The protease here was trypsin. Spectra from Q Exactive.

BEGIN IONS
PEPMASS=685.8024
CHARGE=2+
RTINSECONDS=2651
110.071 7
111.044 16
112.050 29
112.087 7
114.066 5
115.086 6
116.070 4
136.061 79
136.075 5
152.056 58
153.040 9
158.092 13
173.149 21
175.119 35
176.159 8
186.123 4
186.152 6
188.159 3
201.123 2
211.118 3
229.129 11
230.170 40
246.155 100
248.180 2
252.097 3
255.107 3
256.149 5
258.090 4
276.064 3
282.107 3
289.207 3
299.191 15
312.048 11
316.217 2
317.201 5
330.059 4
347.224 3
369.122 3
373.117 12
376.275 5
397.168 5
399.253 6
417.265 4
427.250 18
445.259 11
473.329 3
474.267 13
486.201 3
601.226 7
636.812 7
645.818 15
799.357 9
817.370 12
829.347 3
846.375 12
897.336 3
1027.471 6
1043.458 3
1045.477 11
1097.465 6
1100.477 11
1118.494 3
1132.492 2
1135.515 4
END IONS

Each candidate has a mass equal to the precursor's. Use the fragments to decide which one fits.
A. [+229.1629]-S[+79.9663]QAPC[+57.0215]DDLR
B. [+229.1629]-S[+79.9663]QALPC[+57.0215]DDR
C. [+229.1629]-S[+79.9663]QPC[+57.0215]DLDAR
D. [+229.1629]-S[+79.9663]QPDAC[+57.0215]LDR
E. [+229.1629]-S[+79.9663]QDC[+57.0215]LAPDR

C, peptide [+229.1629]-S[+79.9663]QPC[+57.0215]DLDAR.

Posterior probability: 99%
Identified fragments:
112.087 immonium R-NH3
158.092 y1-NH3
175.119 y1
229.129 y2-NH3
230.170 whole tag
246.155 y2
373.117 int. PC[+57.0215]D
397.168 b1
427.250 b2-H3PO4
474.267 y4
486.201 int. PC[+57.0215]DL
601.226 int. PC[+57.0215]DLD
636.812 prec-H3PO4^2+
799.357 b5-H3PO4
829.347 y7-NH3
846.375 y7
897.336 b5
1027.471 b7-H3PO4